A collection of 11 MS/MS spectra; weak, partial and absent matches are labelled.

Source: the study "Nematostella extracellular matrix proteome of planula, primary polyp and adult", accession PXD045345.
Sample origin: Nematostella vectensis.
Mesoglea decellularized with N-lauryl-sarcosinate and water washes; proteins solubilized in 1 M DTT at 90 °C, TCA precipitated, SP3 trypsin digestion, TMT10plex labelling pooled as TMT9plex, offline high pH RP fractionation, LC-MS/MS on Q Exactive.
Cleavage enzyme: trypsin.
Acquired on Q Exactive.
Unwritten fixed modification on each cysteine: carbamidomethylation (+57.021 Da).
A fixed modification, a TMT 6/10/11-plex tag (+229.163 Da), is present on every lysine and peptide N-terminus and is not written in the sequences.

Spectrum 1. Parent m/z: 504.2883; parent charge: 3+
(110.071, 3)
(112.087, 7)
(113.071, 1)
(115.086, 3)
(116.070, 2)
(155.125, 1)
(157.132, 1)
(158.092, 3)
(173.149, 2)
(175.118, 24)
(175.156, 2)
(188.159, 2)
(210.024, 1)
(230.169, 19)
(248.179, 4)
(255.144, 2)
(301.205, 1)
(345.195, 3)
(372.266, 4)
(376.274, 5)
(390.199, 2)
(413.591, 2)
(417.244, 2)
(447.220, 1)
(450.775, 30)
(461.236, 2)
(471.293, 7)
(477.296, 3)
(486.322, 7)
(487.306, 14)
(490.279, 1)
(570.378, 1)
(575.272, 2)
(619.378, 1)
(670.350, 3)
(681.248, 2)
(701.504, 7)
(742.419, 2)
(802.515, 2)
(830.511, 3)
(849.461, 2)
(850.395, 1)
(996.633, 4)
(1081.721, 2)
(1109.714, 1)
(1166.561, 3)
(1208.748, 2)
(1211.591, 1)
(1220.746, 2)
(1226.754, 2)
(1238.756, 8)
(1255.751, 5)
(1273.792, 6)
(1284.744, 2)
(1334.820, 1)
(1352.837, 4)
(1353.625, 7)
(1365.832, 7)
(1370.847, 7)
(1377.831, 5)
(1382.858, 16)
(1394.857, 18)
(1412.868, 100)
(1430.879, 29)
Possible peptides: no reliable match

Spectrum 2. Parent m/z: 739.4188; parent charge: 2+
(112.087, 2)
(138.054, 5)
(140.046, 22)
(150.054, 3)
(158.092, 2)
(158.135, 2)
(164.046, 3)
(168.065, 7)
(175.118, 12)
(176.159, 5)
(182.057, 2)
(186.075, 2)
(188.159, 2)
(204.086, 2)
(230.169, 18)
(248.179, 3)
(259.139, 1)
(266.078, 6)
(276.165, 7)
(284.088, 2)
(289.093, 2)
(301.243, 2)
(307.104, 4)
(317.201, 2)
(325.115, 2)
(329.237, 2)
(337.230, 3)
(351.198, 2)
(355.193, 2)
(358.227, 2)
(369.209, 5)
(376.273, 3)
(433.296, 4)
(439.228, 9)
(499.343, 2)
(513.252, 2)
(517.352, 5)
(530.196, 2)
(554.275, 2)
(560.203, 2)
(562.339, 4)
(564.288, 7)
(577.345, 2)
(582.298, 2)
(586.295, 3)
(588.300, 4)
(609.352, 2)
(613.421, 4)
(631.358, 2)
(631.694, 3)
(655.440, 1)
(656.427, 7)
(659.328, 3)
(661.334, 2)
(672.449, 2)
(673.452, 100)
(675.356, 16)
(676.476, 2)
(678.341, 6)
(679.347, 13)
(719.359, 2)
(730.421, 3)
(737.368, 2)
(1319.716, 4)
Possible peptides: none found

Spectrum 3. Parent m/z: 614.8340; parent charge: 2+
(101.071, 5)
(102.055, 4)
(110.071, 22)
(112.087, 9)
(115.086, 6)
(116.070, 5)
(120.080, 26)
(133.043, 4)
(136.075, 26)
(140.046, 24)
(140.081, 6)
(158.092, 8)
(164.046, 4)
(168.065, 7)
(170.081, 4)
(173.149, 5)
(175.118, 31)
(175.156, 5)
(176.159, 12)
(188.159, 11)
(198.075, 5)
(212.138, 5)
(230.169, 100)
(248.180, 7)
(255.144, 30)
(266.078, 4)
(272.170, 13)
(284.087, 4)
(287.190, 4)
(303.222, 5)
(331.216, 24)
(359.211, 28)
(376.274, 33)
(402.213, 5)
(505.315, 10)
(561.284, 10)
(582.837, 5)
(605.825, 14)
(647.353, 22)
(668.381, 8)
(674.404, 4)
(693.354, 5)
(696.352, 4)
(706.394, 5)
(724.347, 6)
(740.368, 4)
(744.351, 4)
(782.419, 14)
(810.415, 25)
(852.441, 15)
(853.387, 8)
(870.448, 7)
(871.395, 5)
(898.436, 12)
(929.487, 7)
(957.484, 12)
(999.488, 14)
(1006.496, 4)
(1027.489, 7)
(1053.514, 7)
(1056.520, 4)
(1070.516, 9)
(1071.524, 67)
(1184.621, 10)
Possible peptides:
1. TGTTGYFPR (confidence 75%)
Peak assignments: 112.087 imm(R-NH3), 120.080 imm(F), 136.075 imm(Y), 158.092 y1-NH3+, 175.118 y1+, 230.169 whole tag, 255.144 y2-NH3+, 272.170 y2+, 303.222 a1+, 331.216 b1+, 402.213 y3-NH3+, 605.825 prec-H2O++, 647.353 b5+, 740.368 y6+, 782.419 a6+, 810.415 b6+, 898.436 y8+, 929.487 a7+, 957.484 b7+

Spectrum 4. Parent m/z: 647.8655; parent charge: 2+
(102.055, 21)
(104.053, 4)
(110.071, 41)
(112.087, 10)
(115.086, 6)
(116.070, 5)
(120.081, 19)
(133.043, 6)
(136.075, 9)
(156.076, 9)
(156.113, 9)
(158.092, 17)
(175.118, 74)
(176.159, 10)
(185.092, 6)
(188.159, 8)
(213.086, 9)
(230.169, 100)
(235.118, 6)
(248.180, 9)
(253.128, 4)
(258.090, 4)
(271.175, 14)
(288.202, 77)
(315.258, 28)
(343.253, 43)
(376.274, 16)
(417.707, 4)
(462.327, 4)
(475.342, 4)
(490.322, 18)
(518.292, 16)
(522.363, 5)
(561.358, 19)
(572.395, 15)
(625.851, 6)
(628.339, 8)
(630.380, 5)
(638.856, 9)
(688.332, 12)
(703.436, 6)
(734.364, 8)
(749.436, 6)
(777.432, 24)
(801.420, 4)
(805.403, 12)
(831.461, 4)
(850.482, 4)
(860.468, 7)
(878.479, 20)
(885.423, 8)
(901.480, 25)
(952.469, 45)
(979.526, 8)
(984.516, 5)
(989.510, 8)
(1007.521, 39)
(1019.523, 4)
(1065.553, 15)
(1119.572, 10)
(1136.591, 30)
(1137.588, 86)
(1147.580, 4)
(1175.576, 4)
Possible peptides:
1. IFASETELR (confidence 95%)
Elemental formula: C55[13C]4H96N13[15N]O18
Calculated monoisotopic mass: 1293.7132 Da
Share of listed intensity explained: 61%
Peak assignments: 102.055 imm(E), 112.087 imm(R-NH3), 120.081 imm(F), 158.092 y1-NH3+, 175.118 y1+, 230.169 whole tag, 271.175 y2-NH3+, 288.202 y2+, 315.258 a1+, 343.253 b1+, 462.327 a2+, 490.322 b2+, 518.292 y4+, 561.358 b3+, 630.380 b4-H2O+, 638.856 prec-H2O++, 734.364 y6+, 749.436 a5+, 777.432 b5+, 805.403 y7+, 850.482 a6+, 860.468 b6-H2O+, 878.479 b6+, 952.469 y8+, 979.526 a7+, 989.510 b7-H2O+, 1007.521 b7+

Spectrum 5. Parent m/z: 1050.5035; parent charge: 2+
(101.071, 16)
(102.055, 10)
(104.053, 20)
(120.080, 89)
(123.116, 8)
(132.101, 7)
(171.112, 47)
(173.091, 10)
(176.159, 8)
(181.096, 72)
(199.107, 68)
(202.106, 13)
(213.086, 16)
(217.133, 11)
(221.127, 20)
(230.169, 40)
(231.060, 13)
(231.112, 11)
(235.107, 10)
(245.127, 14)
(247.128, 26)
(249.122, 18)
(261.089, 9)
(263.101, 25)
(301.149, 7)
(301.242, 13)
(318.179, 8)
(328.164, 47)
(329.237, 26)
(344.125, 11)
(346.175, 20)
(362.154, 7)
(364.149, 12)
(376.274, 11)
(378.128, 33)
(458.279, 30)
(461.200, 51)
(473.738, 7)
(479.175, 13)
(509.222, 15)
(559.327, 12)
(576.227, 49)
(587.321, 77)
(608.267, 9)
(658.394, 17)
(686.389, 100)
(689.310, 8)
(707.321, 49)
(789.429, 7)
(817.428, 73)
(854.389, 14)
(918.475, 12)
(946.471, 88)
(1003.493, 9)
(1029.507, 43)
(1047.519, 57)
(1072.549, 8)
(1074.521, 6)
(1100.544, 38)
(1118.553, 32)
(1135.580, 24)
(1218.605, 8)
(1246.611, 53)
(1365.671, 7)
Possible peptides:
1. VEEVMETAQFPTFDDL (confidence 99%)
Elemental formula: C91[13C]4H143N18[15N]O32S
Calculated monoisotopic mass: 2098.9972 Da
Share of listed intensity explained: 91%
From protein: Alpha-(1,6)-fucosyltransferase (NEMVEDRAFT_v1g164114, A7RY92)
Organism: Nematostella vectensis
Peak assignments: 101.071 imm(Q), 102.055 imm(E), 104.053 imm(M), 120.080 imm(F), 132.101 y1+, 171.112 internal PT-CO, 173.091 internal TA, 181.096 internal PT-H2O, 199.107 internal PT, 217.133 internal FP-CO, 221.127 internal TF-CO, 230.169 whole tag, 231.060 internal DD, 231.112 internal TF-H2O, 235.107 internal FD-CO, 245.127 internal FP, 247.128 y2+, 249.122 internal TF, 261.089 internal ME, 263.101 internal FD, 301.149 internal TAQ, 301.242 a1+, 328.164 internal FPT-H2O, 329.237 b1+, 346.175 internal FPT, 362.154 y3+, 364.149 internal TFD, 378.128 internal FDD, 458.279 b2+, 461.200 internal PTFD, 479.175 internal TFDD, 509.222 y4+, 559.327 a3+, 576.227 internal PTFDD, 587.321 b3+, 658.394 a4+, 686.389 b4+, 689.310 y6-H2O+, 707.321 y6+, 789.429 a5+, 817.428 b5+, 854.389 y7+, 918.475 a6+, 946.471 b6+, 1029.507 b7-H2O+, 1047.519 b7+, 1100.544 b8-H2O+, 1118.553 b8+, 1246.611 b9+

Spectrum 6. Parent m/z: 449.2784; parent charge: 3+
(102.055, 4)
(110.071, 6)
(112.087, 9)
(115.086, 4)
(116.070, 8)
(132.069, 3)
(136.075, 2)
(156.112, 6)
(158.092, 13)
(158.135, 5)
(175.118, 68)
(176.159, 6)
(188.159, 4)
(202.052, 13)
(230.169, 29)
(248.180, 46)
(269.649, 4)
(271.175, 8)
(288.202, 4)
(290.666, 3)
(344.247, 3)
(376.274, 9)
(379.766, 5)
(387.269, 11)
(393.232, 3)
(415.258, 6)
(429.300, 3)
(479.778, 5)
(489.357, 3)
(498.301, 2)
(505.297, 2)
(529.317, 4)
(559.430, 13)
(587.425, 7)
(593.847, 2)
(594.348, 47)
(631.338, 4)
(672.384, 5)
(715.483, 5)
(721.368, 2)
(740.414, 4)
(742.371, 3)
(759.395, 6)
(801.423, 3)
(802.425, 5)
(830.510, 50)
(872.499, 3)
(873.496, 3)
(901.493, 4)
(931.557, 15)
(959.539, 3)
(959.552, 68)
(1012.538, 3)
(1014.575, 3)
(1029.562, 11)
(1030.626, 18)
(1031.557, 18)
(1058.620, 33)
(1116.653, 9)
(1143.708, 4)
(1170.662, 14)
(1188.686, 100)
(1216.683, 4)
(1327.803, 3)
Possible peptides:
1. KQDEVLR (confidence 95%)
Elemental formula: C53[13C]8H106N14[15N]2O17
Calculated monoisotopic mass: 1344.8131 Da
Share of listed intensity explained: 48%
From protein: Dynein heavy chain 7, axonemal (NEMVEDRAFT_v1g235331, A7SE81)
Organism: Nematostella vectensis
Peak assignments: 102.055 imm(E), 112.087 imm(R-NH3), 158.092 y1-NH3+, 175.118 y1+, 230.169 whole tag, 271.175 y2-NH3+, 288.202 y2+, 387.269 y3+, 498.301 y4-H2O+, 559.430 a1+, 587.425 b1+, 631.338 y5+, 715.483 b2+, 742.371 y6-NH3+, 759.395 y6+, 830.510 b3+, 931.557 a4+, 959.552 b4+, 1030.626 a5+, 1058.620 b5+

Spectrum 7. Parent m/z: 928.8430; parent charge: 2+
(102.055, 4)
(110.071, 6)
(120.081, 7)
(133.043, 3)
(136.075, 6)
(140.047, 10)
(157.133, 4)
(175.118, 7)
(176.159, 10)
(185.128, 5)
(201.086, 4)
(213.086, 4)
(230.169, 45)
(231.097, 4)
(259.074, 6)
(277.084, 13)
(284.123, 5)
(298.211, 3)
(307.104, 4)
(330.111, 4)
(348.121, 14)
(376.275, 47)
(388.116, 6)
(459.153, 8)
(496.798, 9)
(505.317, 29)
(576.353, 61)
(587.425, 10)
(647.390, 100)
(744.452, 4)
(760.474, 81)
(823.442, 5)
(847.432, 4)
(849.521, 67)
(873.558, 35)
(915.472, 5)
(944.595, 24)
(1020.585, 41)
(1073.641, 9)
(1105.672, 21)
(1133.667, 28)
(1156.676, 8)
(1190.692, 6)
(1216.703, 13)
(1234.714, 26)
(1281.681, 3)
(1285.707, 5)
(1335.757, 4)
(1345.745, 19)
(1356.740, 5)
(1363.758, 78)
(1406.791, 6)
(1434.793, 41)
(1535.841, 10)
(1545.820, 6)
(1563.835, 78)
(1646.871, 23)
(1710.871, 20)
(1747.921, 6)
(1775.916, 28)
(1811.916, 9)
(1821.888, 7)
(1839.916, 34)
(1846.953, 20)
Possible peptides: no confident match

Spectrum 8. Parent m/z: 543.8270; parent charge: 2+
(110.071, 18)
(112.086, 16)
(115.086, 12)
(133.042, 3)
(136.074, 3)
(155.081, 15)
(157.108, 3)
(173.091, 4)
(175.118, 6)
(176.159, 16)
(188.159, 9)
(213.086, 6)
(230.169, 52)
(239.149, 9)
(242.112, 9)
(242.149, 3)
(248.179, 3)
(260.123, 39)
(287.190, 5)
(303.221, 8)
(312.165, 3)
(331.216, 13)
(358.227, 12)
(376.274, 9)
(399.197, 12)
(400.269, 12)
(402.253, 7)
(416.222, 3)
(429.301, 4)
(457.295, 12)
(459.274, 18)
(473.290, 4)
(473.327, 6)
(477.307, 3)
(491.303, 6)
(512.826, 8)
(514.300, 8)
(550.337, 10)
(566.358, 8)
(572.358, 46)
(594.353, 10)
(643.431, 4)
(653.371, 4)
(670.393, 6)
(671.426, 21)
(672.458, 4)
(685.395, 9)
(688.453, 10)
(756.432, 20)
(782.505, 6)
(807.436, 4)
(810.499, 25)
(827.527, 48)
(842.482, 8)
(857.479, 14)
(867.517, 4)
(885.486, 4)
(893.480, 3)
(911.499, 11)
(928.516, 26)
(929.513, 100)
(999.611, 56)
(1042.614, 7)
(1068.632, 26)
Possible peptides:
1. TAGLVRPGS (confidence 95%)
Elemental formula: C44[13C]4H84N13[15N]O14
Calculated monoisotopic mass: 1085.6396 Da
Share of listed intensity explained: 41%
From protein: C3/C5 convertase (NvBf-1, B9X082)
Organism: Nematostella vectensis
Peak assignments: 112.086 imm(R-NH3), 230.169 whole tag, 242.112 y3-H2O+, 242.149 internal AGL, 260.123 y3+, 303.221 a1+, 331.216 b1+, 399.197 y4-NH3+, 402.253 b2+, 416.222 y4+, 459.274 b3+, 491.303 b8++, 572.358 b4+, 643.431 a5+, 671.426 b5+, 685.395 y7+, 756.432 y8+, 810.499 b6-NH3+, 827.527 b6+

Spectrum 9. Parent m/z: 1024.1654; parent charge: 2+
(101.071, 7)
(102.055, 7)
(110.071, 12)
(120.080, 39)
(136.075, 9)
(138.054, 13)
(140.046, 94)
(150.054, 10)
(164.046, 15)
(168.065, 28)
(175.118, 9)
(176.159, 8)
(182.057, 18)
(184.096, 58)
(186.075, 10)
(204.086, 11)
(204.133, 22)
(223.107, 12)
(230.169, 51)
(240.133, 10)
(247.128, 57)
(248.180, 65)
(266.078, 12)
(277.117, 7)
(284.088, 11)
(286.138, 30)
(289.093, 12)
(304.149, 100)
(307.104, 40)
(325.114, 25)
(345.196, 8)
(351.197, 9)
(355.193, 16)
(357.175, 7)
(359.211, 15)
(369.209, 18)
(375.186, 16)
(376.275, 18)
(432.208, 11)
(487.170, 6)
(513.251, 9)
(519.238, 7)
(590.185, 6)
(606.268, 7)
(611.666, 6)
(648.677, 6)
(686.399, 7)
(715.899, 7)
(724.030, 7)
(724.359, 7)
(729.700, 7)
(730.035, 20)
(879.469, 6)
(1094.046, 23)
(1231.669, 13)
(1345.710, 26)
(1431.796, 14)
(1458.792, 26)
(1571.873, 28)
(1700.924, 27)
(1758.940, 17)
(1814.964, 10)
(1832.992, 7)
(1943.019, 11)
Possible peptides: none found

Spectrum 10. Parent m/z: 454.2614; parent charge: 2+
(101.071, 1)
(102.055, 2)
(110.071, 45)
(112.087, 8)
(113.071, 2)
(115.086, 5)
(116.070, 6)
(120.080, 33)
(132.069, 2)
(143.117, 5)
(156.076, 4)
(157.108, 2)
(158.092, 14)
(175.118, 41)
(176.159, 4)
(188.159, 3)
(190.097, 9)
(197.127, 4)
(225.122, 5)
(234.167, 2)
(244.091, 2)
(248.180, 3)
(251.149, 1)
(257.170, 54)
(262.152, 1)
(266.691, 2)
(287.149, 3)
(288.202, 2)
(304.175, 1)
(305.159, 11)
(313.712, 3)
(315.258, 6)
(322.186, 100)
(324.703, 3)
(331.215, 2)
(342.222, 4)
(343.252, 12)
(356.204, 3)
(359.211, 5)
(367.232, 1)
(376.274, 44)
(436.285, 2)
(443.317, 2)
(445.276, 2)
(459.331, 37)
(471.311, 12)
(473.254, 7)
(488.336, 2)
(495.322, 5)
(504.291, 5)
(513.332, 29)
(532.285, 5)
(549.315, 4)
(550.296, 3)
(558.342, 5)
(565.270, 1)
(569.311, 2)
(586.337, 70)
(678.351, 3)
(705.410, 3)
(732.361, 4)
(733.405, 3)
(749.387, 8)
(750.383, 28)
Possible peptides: no reliable match

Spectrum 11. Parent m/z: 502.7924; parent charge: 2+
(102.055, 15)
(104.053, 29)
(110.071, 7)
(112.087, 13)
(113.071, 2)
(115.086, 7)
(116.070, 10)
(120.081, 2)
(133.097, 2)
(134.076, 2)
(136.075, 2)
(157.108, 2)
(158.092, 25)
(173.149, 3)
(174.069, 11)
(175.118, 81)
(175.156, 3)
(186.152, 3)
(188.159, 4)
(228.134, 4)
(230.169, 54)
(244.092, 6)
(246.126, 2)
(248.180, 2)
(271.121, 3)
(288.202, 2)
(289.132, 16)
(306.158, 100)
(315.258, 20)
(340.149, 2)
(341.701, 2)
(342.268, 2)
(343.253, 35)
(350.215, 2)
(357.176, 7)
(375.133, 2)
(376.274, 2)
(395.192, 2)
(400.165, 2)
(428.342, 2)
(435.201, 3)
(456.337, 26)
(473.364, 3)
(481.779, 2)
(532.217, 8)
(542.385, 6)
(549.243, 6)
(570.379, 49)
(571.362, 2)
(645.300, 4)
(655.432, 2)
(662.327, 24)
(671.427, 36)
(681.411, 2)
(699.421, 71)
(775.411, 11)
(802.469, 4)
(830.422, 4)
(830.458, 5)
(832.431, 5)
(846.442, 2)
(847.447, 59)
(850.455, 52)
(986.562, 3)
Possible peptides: unassigned